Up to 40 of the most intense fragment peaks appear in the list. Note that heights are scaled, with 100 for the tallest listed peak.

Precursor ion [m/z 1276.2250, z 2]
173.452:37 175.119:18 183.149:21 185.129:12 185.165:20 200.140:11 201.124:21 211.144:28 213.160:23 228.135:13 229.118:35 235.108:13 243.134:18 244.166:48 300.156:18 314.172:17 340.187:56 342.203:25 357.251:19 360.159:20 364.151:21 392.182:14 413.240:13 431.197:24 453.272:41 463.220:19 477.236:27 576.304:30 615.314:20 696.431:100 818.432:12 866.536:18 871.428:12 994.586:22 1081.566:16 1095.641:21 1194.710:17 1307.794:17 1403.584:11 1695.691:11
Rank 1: IVEYALEAGANIIVTGAGLPLELPK
How sure: 98%
Mods: none
Bond coverage: 12 of 24
Neutral mass: 2550.435 Da
Residues the ladder does not order: I1-V2, Y4-A5, L6-E7, A8-I12, G16-A17, G18-L19, P20-E22, P24-K25
Peak labels: 185.165 = a2, 213.160 = b2, 244.166 = y2, 314.172 = ALE internal, 340.187 = PLE internal, 342.203 = b3, 357.251 = y3, 364.151 = EYA internal, 392.182 = VEY internal, 453.272 = LPLE internal, 463.220 = VEYA internal, 477.236 = EYAL internal, 576.304 = b5, 696.431 = y6, 818.432 = b7, 866.536 = y8, 994.586 = y10, 1095.641 = y11, 1194.710 = y12, 1307.794 = y13

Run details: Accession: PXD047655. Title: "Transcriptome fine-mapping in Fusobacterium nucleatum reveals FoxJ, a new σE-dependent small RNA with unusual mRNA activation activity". The sample was sourced from Fusobacterium nucleatum subsp. nucleatum ATCC 23726. Recorded for this sample: strain: ATCC 23726; material: cells; genome: NZ_CP028109.1. Digestion was done with trypsin. Fragmentation was carried out by HCD, with Orbitrap Fusion as the instrument.